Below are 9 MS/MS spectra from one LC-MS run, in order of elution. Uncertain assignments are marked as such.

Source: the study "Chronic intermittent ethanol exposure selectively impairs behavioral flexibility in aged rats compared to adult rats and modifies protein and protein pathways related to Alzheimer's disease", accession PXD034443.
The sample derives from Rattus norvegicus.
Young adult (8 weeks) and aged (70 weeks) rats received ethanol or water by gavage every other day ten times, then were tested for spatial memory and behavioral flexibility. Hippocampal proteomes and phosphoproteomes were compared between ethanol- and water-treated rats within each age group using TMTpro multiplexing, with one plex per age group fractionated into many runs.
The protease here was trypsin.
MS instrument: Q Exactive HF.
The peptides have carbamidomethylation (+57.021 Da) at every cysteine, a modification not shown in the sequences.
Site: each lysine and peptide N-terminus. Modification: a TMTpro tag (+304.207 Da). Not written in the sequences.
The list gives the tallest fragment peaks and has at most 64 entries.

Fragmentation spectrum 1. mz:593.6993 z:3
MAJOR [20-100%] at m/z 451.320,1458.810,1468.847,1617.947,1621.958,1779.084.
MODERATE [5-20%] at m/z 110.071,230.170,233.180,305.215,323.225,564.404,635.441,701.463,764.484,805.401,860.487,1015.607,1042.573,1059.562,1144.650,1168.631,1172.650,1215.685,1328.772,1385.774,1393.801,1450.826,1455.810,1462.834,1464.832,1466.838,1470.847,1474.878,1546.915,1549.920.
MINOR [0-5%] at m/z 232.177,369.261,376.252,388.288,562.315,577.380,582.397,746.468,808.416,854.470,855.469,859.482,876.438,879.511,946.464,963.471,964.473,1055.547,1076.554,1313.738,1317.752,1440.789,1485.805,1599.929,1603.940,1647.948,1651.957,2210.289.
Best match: KYDEAIK (firm, 99%)
Modified residues: only the fixed ones
Calculated mass: 1778.0760 Da
Ion assignments:
precursor 1779.084
y1 451.320
b3 1015.607
b5 1215.685
y2 564.404
b4 1144.650
y4 764.484
b6 1328.772
y6 1042.573
cleaved tag 305.215
y3 635.441
y5 879.511
b1(2+) 369.261
y4-H2O 746.468
Likely co-fragmented peptide: AGEQDASIHLK (3+, m/z 593.01): b3 562.315, y3 701.463, b5 805.401, b6 876.438, b7 963.471, b8 1076.554

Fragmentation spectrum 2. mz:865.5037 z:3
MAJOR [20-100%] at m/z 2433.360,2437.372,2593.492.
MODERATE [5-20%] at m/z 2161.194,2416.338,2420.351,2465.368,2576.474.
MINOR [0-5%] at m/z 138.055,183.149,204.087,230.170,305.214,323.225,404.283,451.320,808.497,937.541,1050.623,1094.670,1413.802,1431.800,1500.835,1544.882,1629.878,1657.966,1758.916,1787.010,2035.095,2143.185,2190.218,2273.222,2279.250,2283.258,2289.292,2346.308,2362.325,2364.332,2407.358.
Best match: VKEESSYLLESNRK (good, 90%)
Modified residues: only the fixed ones
Calculated mass: 2593.4897 Da
Protein: Protein RUFY3 (Rufy3, Q5FVJ0)
Protein positions: 316-329
Ion assignments:
y4 808.497
y10 1500.835
b8 1544.882
y11 1629.878
b7 1431.800
b1 404.283
y5 937.541
cleaved tag 305.214
y12 1758.916
b10 1787.010
y1 451.320
y6 1050.623
b4 1094.670
y9 1413.802
b9 1657.966

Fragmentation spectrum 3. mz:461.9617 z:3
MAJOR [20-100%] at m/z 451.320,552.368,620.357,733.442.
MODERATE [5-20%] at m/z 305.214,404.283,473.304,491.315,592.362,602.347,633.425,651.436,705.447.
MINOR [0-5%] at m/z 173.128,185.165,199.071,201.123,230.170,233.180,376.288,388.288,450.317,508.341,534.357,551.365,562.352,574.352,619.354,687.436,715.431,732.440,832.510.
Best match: VSEIVTK (firm, 99%)
Modified residues: only the fixed ones
Calculated mass: 1382.8630 Da
Protein: Heat shock 70 kDa protein 4L (Hspa4l, F7F2F3)
Protein positions: 947-953
Ion assignments:
b3 620.357
y2 552.368
b4 733.442
y1 451.320
b1 404.283
y3 651.436
a3 592.362
b2 491.315
a4 705.447
b3-H2O 602.347
b2-H2O 473.304
cleaved tag 305.214
y3-H2O 633.425
b5 832.510
a1 376.288
int. VT-CO 173.128
int. VT 201.123
y2-H2O 534.357
b4-H2O 715.431

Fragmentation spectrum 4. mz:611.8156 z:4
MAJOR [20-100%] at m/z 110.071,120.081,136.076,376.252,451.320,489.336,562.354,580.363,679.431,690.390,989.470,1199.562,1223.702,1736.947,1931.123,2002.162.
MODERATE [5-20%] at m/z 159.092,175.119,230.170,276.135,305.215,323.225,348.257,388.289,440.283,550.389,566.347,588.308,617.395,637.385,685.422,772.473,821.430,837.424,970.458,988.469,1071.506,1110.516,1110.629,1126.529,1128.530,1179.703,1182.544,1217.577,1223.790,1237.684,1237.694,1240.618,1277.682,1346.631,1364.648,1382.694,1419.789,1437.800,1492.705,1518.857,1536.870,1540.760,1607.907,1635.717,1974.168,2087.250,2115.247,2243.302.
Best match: EGYNGYTGAFQCLVEK (good, 90%)
Modified residues: only the fixed ones
Calculated mass: 2443.2339 Da
Ion assignments:
y1 451.320
y2 580.363
imm. F 120.081
y3 679.431
imm. Y 136.076
b9-H2O 1199.562
y2-H2O 562.354
b8-H2O 1128.530
cleaved tag 305.215
b9 1217.577
int. GAF 276.135
b10 1364.648
b6 988.469
b10-H2O 1346.631
b12-NH3 1635.717
b11 1492.705
b6-H2O 970.458
b7-H2O 1071.506

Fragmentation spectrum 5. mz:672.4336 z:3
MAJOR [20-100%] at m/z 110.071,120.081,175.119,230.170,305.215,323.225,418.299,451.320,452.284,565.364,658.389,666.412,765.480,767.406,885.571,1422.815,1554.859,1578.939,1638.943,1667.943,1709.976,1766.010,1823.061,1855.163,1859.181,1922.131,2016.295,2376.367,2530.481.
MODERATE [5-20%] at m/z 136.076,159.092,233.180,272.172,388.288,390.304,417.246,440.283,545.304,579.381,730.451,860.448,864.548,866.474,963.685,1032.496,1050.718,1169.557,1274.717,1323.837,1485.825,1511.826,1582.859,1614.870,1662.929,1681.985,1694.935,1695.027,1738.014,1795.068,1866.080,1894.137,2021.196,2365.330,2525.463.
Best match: KLLSLCLQK (good, 85%)
Modified residues: only the fixed ones
Calculated mass: 2014.2794 Da
Protein: STE20/SPS1-related proline-alanine-rich protein kinase (Stk39, O88506)
Protein positions: 321-329
Ion assignments:
y1 451.320
cleaved tag 305.215
b6 1323.837
y2 579.381
b4 1050.718
b3 963.685

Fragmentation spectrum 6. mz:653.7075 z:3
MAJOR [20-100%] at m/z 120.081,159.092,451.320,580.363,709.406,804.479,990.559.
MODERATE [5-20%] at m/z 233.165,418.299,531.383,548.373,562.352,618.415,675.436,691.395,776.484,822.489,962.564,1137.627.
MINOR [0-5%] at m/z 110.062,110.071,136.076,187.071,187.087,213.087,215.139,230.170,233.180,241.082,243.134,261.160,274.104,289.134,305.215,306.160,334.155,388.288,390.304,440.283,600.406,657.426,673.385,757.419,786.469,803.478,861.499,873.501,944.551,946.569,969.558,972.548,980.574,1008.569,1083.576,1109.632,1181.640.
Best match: IISGEWFLEEK (firm, 99%)
Modified residues: only the fixed ones
Calculated mass: 1958.1010 Da
Protein: Synaptotagmin-like protein 5 (Sytl5, Q812E4)
Protein positions: 114-124
Ion assignments:
b5 804.479
imm. W 159.092
imm. F 120.081
b6 990.559
y3 709.406
y1 451.320
y2 580.363
y4 822.489
b1 418.299
b2 531.383
a6 962.564
b7 1137.627
b4 675.436
a5 776.484
b3 618.415
y3-H2O 691.395
int. FL-CO 233.165
y2-H2O 562.352
cleaved tag 305.215
int. FL 261.160
int. LE 243.134
int. LE-CO 215.139
a1 390.304
y5 969.558
b4-H2O 657.426
a7 1109.632
int. WF-CO 306.160
b5-H2O 786.469
b6-H2O 972.548
int. GE 187.071
int. WF 334.155
b3-H2O 600.406
int. SGE 274.104

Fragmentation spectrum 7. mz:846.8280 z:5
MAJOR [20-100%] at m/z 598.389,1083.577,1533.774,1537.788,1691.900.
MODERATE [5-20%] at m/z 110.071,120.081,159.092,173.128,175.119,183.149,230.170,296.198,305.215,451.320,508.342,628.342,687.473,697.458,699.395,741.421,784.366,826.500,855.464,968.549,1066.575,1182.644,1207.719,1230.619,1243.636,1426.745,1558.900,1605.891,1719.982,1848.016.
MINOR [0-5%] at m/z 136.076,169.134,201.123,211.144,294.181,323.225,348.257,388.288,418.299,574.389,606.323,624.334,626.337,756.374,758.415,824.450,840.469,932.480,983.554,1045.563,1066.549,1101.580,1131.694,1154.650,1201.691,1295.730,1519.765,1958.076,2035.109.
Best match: SMTCPSTGLEEDILTHIGNVASSVPVENFTIHGGLSR (tentative, 60%)
Ion assignments:
y10-H2O 1083.577
imm. H 110.071
y13 1426.745
imm. F 120.081
b4 784.366
y1 175.119
y11 1230.619
cleaved tag 305.215
b3-H2O 606.323
a4 756.374
b3 624.334
y8 840.469
y6 626.337
y10 1101.580

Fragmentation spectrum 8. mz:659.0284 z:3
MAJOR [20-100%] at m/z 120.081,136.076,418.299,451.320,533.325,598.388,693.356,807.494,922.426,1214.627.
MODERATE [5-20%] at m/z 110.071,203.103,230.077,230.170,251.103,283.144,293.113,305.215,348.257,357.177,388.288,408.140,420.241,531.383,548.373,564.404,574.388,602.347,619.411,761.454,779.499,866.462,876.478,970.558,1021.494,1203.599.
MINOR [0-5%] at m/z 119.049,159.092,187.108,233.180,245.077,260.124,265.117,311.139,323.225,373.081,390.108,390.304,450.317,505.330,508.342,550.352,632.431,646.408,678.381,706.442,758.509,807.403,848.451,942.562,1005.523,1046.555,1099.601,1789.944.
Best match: LIEFYEDYFK (firm, 99%)
Modified residues: only the fixed ones
Calculated mass: 1974.0636 Da
Ion assignments:
imm. Y 136.076
b4 807.494
y1 451.320
imm. F 120.081
y2 598.388
b1 418.299
b7 1214.627
b2 531.383
cleaved tag 305.215
y4 876.478
a4 779.499
y3 761.454
b5 970.558
int. FY-CO 283.144
int. YED 408.140
int. YE 293.113
a1 390.304
y5 1005.523
a3 632.431
int. YE-CO 265.117
b6 1099.601
a5 942.562
int. ED 245.077
int. FY 311.139

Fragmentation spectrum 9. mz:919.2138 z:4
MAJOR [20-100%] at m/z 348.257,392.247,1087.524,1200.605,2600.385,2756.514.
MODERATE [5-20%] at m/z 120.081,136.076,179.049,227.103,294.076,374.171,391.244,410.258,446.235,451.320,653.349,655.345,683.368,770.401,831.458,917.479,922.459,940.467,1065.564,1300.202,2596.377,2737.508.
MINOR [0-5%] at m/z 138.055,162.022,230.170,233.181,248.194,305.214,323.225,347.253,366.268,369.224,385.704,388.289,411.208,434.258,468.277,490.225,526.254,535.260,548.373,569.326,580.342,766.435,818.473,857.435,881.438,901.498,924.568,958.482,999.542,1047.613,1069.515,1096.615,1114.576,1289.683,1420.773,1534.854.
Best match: YTNSSTEIPEFPIAPEIALELLMAANFLDC (good, 90%)
Modified residues: only the fixed ones
Calculated mass: 3672.8268 Da
Ion assignments:
b7 1087.524
b8 1200.605
y1 179.049
imm. F 120.081
y2 294.076
b3 683.368
int. PEFPIA 655.345
b4 770.401
int. PEIALE 653.349
b6-H2O 940.467
int. PEF 374.171
imm. Y 136.076
cleaved tag 305.214
b5 857.435
b1 468.277
b6 958.482
b2 569.326
b7-H2O 1069.515